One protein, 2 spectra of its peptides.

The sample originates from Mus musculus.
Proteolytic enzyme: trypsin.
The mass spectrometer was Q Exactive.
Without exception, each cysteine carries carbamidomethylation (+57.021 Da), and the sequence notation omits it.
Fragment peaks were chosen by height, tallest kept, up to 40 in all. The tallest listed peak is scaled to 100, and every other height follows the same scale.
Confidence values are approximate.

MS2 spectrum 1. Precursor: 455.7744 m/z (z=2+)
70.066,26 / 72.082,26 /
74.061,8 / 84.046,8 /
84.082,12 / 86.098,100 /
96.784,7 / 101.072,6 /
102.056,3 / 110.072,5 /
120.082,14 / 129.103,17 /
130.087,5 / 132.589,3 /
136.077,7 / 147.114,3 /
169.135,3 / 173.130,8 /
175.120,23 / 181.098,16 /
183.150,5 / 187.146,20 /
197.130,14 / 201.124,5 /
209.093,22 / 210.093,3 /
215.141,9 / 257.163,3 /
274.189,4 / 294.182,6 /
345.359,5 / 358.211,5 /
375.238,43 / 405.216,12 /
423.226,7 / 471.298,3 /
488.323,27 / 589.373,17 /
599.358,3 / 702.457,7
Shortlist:
1. [Gln->pyro-Glu]-QPLTITVR: 99%
Ion assignments:
* 86.10 = imm. L/I
* 375.24 = y(3)
* 488.32 = y(4)
* 72.08 = imm. V
* 70.07 = imm. P
* 175.12 = y(1)
* 209.09 = b(2)
* 187.15 = internal LT-CO
* 589.37 = y(5)
* 181.10 = a(2)
* 197.13 = internal LT-H2O
* 405.22 = b(4)-H2O
* 215.14 = internal LT
* 173.13 = internal TV-CO
* 74.06 = imm. T
* 84.05 = a(1)
* 423.23 = b(4)
* 702.46 = y(6)
* 294.18 = a(3)
* 101.07 = imm. Q
* 201.12 = internal TV
* 358.21 = y(3)-NH3
* 274.19 = y(2)
* 257.16 = y(2)-NH3
* 471.30 = y(4)-NH3

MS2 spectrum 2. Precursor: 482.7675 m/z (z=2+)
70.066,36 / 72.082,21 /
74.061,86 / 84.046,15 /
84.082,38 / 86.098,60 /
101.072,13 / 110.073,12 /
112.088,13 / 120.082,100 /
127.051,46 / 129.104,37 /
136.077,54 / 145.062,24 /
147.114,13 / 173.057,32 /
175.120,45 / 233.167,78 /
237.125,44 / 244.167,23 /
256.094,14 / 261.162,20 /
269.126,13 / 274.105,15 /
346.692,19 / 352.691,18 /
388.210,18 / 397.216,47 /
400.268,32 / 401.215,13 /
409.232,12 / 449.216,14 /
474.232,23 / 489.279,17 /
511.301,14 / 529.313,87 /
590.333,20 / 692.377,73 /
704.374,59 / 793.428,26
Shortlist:
1. FLNTAKDR: 99%
Ion assignments:
* 120.08 = imm. F
* 74.06 = imm. T
* 233.17 = a(2)
* 86.10 = imm. L/I
* 704.37 = y(6)
* 175.12 = y(1)
* 84.08 = imm. K-NH3
* 261.16 = b(2)
* 590.33 = y(5)
* 352.69 = y(6)^2
* 489.28 = y(4)
* 112.09 = imm. R-NH3
* 401.22 = y(3)-NH3
* 409.23 = y(7)^2

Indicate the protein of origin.
Complement C3 (C3, P01027).